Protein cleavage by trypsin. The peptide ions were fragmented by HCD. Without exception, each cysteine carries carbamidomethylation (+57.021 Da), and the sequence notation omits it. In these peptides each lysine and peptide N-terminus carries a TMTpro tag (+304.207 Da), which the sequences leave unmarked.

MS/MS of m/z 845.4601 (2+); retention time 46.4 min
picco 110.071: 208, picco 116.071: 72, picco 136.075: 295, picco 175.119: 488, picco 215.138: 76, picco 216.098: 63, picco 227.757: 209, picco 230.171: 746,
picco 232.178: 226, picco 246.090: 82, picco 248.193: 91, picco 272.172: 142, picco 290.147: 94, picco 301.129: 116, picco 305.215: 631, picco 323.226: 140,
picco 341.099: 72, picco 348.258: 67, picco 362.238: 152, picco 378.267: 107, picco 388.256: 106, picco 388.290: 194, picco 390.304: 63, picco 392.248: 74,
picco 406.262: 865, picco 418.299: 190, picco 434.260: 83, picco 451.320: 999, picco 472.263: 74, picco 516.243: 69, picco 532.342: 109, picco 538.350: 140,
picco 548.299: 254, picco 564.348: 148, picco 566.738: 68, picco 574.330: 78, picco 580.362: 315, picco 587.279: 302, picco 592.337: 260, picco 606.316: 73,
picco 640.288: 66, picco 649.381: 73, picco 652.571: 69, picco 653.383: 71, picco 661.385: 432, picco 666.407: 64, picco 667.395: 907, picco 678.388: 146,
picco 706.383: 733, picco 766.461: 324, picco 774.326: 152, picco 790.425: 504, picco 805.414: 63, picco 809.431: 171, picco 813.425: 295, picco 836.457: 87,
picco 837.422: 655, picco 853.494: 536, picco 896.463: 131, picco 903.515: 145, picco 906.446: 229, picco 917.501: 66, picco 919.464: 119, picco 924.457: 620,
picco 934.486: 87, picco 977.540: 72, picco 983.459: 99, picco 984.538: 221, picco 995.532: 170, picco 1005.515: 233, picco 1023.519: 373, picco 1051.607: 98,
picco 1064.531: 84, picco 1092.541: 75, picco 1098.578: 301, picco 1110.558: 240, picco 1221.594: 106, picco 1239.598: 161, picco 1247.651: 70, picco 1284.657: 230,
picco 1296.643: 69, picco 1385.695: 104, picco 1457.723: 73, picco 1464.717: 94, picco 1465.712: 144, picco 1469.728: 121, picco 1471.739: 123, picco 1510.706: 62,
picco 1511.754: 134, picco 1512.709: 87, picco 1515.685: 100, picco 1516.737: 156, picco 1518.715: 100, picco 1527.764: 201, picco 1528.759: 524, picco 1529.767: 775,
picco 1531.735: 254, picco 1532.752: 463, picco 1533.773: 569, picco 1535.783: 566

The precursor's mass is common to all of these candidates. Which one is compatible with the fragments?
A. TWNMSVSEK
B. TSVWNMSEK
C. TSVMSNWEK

Final answer: A, TWNMSVSEK.

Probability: 0.99
Fragment assignments: 451.32 (y1), 580.36 (y2), 667.40 (y3), 766.46 (y4), 853.49 (y5), 984.54 (y6), 1098.58 (y7), 1284.66 (y8), 406.26 (b1), 592.34 (b2), 706.38 (b3), 837.42 (b4), 924.46 (b5), 1023.52 (b6), 1110.56 (b7), 1239.60 (b8), 649.38 (y3-H2O), 574.33 (b2-H2O), 906.45 (b5-H2O), 1005.52 (b6-H2O), 1092.54 (b7-H2O), 1221.59 (b8-H2O), 378.27 (a1), 564.35 (a2), 678.39 (a3), 809.43 (a4), 896.46 (a5), 995.53 (a6), 836.46 (precursor-H2O(2+)), 246.09 (int(NM)), 301.13 (int(WN)), 305.22 (intact tag)